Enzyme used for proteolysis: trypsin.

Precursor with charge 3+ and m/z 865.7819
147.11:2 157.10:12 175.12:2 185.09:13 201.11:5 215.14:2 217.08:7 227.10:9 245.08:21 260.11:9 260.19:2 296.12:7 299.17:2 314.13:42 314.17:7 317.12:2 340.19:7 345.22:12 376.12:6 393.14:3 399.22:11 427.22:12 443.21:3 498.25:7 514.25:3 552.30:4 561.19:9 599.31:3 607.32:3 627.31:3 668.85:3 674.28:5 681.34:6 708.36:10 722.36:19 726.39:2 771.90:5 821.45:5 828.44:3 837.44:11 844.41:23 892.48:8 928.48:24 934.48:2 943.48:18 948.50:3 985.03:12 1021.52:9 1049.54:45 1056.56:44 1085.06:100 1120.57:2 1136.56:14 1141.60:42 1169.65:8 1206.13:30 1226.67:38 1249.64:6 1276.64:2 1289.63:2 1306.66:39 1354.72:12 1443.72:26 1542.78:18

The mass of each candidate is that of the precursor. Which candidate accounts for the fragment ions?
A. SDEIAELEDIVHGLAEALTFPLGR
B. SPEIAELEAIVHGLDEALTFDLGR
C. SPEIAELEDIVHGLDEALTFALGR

The answer is B. Matches among the b and y ions: 2 for A, 26 for B and 13 for C.

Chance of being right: 99%
Fragment annotation: 157.10 a2, 175.12 y1, 185.09 b2, 215.14 LT internal, 227.10 PE internal, 296.12 b3-H2O, 314.13 b3, 314.17 EIA internal, 340.19 PEI internal, 345.22 y3, 399.22 a4, 427.22 b4, 443.21 EIAE internal, 498.25 b5, 607.32 y5, 627.31 b6, 708.36 y6, 722.36 y13++, 771.90 y14++, 821.45 y7, 828.44 y15++, 892.48 y8, 928.48 y17++, 985.03 y18++, 1021.52 y9, 1049.54 y19++, 1085.06 y20++, 1136.56 y10, 1141.60 y21++, 1206.13 y22++, 1249.64 y11, 1289.63 y12-NH3, 1306.66 y12, 1443.72 y13, 1542.78 y14
Another precursor seems to contribute: DEMQGIIVYEYELK (2+, m/z 865.42): 147.11 y1, 245.08 b2, 260.19 y2, 376.12 b3, 552.30 y4, 561.19 b5, 674.28 b6, 681.34 y5, 844.41 y6, 943.48 y7, 1056.56 y8, 1169.65 y9, 1226.67 y10, 1354.72 y11